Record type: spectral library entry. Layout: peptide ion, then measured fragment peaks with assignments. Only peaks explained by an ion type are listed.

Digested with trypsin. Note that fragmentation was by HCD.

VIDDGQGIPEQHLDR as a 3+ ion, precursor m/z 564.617
175.119	11	y(1)
185.165	38	a(2)
186.088	6	int. GQ
199.108	2	int. PE-CO
203.066	2	int. DD-CO
213.160	7	b(2)
227.102	5	int. PE
231.061	3	int. DD
243.109	7	int. GQG
290.149	2	y(2)
358.137	6	int. DGQG
403.231	3	y(3)
447.724	20	y(7)++
540.289	7	y(4)
668.349	9	y(5)
797.388	7	y(6)
894.443	100	y(7)
1007.540	3	y(8)
1064.554	13	y(9)
Reliability: near certain

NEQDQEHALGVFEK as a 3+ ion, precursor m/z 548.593
147.112	100	y(1)
216.097	90	a(2)
226.081	62	b(2)-H2O
227.065	13	b(2)-NH3
244.093	69	b(2)
249.123	12	int. FE-CO
258.145	76	y(2)-H2O
267.108	12	int. EH
276.154	87	y(2)
277.118	28	int. FE
355.123	15	b(3)-NH3
423.222	96	y(3)
433.207	10	int. GVFE
450.750	27	y(8)++
515.273	10	y(9)++
570.300	13	y(10)-H2O++
570.793	37	y(10)-NH3++
579.311	96	y(5)
636.813	61	y(11)++
763.434	82	y(7)
900.489	56	y(8)
1029.524	12	y(9)
Reliability: near certain

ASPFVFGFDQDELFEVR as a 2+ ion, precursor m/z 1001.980
167.082	2	int. SP-H2O
175.119	11	y(1)
185.092	3	int. SP
217.133	42	int. PF-CO
219.149	6	int. FV-CO
238.118	10	b(3)-H2O
245.128	63	int. PF
247.143	4	int. FV
256.128	8	b(3)
274.187	19	y(2)
304.165	3	int. VFG
314.149	4	int. SPF-H2O
332.160	9	int. SPF
344.197	41	int. PFV
385.188	3	b(4)-H2O
431.230	5	int. SPFV
474.271	6	a(5)
484.255	6	b(5)-H2O
491.266	5	int. PFVF
502.267	12	b(5)
550.299	8	y(4)
631.328	3	b(6)-H2O
649.334	4	b(6)
663.384	11	y(5)
792.423	28	y(6)
907.448	9	y(7)
922.947	5	y(15)++
923.443	7	y(15)++ iso1
1018.491	7	y(8)-NH3
1035.508	29	y(8)
1150.538	26	y(9)
1297.604	21	y(10)
1337.612	3	y(11)-NH3
1354.626	82	y(11)
1501.695	100	y(12)
1747.826	5	y(14)
1748.823	8	y(14) iso1
Reliability: near certain

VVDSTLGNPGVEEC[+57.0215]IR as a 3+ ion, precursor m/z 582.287
143.117	6	int. LG-CO
155.081	11	int. PG
171.112	4	int. LG
171.149	56	a(2)
175.119	24	y(1)
199.143	29	b(2)
215.102	4	int. VD
215.139	4	int. TL
254.150	7	int. PGV
383.187	5	b(4)-H2O
448.230	10	y(3)
480.235	54	y(8)++
577.276	39	y(4)
706.317	100	y(5)
786.399	10	b(8)
805.383	38	y(6)
862.411	64	y(7)
959.457	83	y(8)
1130.525	9	y(10)
Reliability: near certain

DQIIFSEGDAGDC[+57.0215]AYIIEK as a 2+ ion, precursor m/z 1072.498
147.112	6	y(1)
216.098	3	a(2)
226.083	3	b(2)-H2O
227.067	5	b(2)-NH3
243.135	4	int. IE
244.093	100	b(2)
258.144	3	y(2)-H2O
274.101	3	int. SEG
276.156	4	y(2)
357.177	80	b(3)
389.240	17	y(3)
470.263	16	b(4)
502.325	7	y(4)
665.385	6	y(5)
896.462	6	y(7)
1068.505	15	y(9)
1139.541	17	y(10)
1254.571	6	y(11)
1311.593	16	y(12)
1440.655	16	y(13)
1527.676	16	y(14)
1528.670	19	y(14) iso1
1674.719	24	y(15)
1787.806	7	y(16)
Reliability: near certain